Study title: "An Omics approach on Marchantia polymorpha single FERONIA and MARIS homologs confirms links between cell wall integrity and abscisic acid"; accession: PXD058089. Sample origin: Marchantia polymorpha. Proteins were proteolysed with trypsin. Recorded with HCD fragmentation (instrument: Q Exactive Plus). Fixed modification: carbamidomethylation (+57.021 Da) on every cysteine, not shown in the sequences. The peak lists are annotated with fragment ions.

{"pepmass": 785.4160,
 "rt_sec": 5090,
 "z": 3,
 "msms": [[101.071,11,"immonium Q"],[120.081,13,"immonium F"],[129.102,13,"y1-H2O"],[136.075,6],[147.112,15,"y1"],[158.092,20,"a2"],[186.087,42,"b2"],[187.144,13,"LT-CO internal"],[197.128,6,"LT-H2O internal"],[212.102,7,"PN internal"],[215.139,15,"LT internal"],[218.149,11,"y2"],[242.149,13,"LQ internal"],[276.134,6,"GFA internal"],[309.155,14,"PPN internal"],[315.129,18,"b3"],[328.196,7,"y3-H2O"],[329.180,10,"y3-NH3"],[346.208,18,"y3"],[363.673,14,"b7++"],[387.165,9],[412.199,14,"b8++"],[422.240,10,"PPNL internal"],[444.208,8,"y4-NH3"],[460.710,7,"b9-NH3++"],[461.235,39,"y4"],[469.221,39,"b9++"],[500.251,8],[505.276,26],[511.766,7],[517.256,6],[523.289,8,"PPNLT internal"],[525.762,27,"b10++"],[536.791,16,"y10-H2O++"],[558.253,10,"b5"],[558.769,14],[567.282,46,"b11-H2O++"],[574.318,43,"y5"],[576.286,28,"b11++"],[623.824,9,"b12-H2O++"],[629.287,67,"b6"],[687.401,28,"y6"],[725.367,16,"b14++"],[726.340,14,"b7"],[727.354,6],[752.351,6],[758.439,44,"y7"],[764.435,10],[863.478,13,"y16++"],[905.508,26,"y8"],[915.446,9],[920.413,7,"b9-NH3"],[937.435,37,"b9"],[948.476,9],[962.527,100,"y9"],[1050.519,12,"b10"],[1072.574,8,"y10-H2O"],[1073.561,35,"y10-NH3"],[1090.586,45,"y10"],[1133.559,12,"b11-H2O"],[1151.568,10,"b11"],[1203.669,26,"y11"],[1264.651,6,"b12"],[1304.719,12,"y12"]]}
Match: NAEKDAPPNLTLQGFAIIDQAK (99%)
PTMs: none; Precursor error: -0.7 ppm; Matched intensity: 90%; Backbone bonds with an ion: 19 of 21; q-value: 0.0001; Source protein: Peroxidase (AXG93_1054s1620, A0A176WPC6); Protein's organism: Marchantia polymorpha; Residues whose order the peaks leave open: N1-A2, K4-D5